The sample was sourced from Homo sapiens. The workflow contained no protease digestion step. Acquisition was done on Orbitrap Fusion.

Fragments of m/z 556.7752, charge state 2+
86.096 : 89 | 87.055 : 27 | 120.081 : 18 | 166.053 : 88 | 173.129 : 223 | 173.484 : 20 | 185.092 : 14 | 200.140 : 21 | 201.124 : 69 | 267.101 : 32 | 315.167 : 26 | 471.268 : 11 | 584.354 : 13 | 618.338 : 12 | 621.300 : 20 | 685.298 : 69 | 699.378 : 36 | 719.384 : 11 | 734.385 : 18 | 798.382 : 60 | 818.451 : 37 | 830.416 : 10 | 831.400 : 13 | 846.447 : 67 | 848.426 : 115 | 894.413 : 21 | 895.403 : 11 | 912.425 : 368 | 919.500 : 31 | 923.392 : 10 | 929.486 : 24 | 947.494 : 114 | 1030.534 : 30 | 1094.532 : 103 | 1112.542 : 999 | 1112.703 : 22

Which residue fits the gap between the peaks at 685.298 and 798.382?
The peaks are 113.084 apart, matching leucine or isoleucine (L/I) with residue mass 113.084.

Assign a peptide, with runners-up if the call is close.
SLNIRDFTM(ox) (secure, 99%)

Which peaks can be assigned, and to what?
y1 (166.053), y2 (267.101), y5 (685.298), y6 (798.382), y7 (912.425), b2 (201.124), b3 (315.167), b5 (584.354), b6 (699.378), b7 (846.447), b8 (947.494), y5-CH4SO (621.300), y6-CH4SO (734.385), y7-CH4SO (848.426), y7-H2O (894.413), y7-NH3 (895.403), b8-H2O (929.486), a2 (173.129), a7 (818.451), a8 (919.500), precursor (1112.542), Imm-L/I (86.096), Imm-N (87.055), Imm-F (120.081)

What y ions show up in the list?
y1, y2, y5, y6 and y7.

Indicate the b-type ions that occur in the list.
b2, b3, b5, b6, b7 and b8.

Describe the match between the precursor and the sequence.
Computed m/z 556.7739, giving +2.4 ppm error.